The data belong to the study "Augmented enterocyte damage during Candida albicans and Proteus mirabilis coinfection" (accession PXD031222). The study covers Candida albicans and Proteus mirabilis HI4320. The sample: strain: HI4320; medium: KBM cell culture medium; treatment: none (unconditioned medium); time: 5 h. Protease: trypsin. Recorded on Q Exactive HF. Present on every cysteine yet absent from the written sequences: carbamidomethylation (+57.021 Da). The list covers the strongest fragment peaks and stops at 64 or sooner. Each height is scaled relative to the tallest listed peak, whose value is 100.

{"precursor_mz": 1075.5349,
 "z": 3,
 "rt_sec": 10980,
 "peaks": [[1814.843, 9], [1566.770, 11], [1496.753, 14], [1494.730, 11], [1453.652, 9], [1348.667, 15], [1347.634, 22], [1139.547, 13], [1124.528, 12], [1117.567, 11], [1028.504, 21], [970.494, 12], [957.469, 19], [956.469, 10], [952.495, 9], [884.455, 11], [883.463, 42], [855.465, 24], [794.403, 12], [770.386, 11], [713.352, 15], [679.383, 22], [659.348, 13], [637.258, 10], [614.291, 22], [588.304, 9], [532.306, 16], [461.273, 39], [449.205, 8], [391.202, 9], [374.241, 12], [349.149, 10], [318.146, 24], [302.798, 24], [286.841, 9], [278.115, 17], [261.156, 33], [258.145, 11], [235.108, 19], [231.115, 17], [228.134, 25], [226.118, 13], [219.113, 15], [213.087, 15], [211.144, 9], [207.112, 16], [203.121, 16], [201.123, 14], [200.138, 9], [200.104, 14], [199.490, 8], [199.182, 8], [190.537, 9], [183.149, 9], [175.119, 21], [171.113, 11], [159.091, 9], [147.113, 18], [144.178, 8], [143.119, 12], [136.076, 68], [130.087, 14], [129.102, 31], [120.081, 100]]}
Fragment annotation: {"y1": 147.11, "y2": 261.16, "y3": 374.24, "y4": 461.27, "y5": 532.31, "y6": 679.38, "y7": 794.40, "y8": 957.47, "y9": 1028.50, "y13": 1496.75, "b2": 228.13, "b5": 614.29, "b6": 713.35, "b7": 770.39, "b8": 883.46, "b9": 970.49, "b10": 1117.57, "b12": 1347.63, "b13": 1494.73, "y1-H2O": 129.10, "y1-NH3": 130.09, "y5-NH3^2": 258.15, "y10-NH3": 1139.55, "b9-H2O": 952.50, "a2": 200.14, "a8": 855.47, "int. GI-CO": 143.12, "int. GI": 171.11, "int. QA": 200.10, "int. IS": 201.12, "int. SF-CO": 207.11, "int. FA": 219.11, "int. SF": 235.11, "int. YN": 278.12, "int. AYN": 349.15, "int. TEFA": 449.21, "immonium F": 120.08, "immonium Y": 136.08}
Call: LNRDDVGISFTEFAYNLLQAYDFASLNK (near certain)
Modified residues: none; Molecular formula: C147H218N36O46; Monoisotopic mass: 3223.5826 Da; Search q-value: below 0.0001; Source protein: Tyrosine--tRNA ligase (tyrS, B4EWL6); Position in protein: 165-192; Organism: Proteus mirabilis; Observed mass: 3223.583 Da; Order taken from the database: L1-N2, R3-D5, T11-E12, A14-Y15, N16-Q19